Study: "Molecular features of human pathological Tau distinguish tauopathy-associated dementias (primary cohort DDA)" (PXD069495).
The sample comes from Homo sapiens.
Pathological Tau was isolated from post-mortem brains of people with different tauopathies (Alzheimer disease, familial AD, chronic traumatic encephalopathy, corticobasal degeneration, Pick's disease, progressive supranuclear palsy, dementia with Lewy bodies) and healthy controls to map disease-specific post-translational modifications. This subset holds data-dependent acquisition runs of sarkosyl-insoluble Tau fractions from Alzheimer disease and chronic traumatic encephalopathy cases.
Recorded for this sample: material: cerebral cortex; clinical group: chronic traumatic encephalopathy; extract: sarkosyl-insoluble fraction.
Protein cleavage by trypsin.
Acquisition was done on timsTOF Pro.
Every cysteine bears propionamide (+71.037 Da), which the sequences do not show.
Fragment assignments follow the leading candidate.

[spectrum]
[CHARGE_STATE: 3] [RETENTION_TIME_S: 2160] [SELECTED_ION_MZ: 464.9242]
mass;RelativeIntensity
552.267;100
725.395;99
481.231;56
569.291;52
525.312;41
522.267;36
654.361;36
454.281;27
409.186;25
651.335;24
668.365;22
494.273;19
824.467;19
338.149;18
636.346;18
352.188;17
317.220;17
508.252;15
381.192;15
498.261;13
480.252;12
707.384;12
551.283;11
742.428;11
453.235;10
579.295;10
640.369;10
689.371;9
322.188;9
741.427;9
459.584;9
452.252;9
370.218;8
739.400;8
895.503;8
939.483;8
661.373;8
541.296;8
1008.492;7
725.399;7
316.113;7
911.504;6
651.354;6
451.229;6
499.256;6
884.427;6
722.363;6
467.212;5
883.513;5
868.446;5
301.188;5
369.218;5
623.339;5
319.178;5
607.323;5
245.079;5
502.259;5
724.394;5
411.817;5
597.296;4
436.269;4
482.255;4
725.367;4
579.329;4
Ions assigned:
y4: 654.36
y6 +LG: 824.47
y9 3+ +PLA: 369.22
b5: 498.26
b6 +A: 569.29
b8 +LG: 739.40
b9 +R: 895.50
b10 2+ +W: 541.30
y3-NH3: 481.23
y4-H2O: 636.35
b5-H2O: 480.25
b6-H2O: 551.28
Best hit: SAEPLALGRWHR
Confidence in the match: probable
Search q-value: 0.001 | Source protein: Basement membrane-specific heparan sulfate proteoglycan core protein (HSPG2, P98160) | Precursor neutral mass: 1391.751 Da | Order taken from the database: S1-E3, P4-L5, L7-G8, H11-R12